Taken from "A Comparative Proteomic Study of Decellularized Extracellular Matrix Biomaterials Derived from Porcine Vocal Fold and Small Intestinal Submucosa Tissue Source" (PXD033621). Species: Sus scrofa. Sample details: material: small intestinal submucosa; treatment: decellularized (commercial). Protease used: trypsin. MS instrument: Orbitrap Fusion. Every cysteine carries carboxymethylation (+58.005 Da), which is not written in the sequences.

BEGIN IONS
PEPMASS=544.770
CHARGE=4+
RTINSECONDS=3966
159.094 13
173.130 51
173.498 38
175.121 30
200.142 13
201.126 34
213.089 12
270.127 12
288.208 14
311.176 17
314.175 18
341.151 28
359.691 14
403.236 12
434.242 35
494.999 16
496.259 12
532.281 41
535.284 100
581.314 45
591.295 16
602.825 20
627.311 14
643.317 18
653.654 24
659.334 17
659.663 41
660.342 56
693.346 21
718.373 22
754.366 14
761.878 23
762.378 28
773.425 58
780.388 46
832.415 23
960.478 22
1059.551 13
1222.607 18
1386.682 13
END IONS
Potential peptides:
1. VTPDQLHYYVQNHFTSAR (99%)
Modified residues: none | Intensity explained: 43% | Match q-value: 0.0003 | Neutral mass: 2175.051 Da | Order not shown by the fragments: V1-T2, P3-L6, T15-A17
Assigned peaks: {"a2": 173.130, "y5": 581.314, "y4": 434.242, "b2": 201.126, "y1": 175.121, "y12++ iso1": 762.378, "internal PDQ": 341.151, "y7": 832.415, "y12++": 761.878, "y6": 718.373, "y8": 960.478, "y11++": 693.346, "y10": 1222.607, "y16+++": 659.334, "internal PDQLH": 591.295, "y6++": 359.691, "internal PDQLHY": 754.366, "y9": 1059.551}